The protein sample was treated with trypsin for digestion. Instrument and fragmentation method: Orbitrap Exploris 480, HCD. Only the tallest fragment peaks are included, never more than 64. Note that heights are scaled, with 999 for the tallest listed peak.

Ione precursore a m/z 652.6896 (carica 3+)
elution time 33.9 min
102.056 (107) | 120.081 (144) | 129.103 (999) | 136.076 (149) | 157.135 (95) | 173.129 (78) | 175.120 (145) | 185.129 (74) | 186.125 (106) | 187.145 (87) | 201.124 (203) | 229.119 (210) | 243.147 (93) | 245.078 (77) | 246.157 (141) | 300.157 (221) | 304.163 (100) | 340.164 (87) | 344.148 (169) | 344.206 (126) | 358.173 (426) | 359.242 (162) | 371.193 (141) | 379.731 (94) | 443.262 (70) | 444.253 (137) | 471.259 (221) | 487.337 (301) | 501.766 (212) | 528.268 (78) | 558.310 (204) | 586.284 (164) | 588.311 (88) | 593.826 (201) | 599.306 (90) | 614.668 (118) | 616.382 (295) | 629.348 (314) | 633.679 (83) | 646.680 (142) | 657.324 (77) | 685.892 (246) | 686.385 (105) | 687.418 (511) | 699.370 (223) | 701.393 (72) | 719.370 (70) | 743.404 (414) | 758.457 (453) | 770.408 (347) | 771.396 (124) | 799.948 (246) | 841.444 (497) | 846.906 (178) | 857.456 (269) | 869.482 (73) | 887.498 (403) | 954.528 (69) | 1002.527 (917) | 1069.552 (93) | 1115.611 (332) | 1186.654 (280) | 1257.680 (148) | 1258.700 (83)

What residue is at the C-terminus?
Arginine (R)

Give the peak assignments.
y9 1002.53
y6 687.42
b9 841.44
y7 758.46
b4 358.17
y14++ 743.40
y8 887.50
b8 770.41
y10 1115.61
y12++ 629.35
y4 487.34
y5 616.38
y11 1186.65
y16++ 857.46
y13++ 685.89
y15++ 799.95
b7 699.37
internal DLA 300.16
b5 471.26
y9++ 501.77
internal DI 229.12
y10++ 558.31
internal DI-CO 201.12
y11++ 593.83
internal DID 344.15
b6 586.28
y3 359.24
y12 1257.68
y1 175.12
precursor-H2O+++ 646.68
y2 246.16
internal DLAA 371.19
y8++ 444.25
immonium E 102.06
internal GK 186.13
internal LA-CO 157.14
y7++ 379.73
b11 1069.55
b3 243.15
b4-H2O 340.16
y18+++ 633.68
internal DE 245.08
internal LA 185.13
y8-H2O 869.48
a5 443.26
b10 954.53

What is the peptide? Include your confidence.
GGKDIDLAALDEAAEKLAR (confident)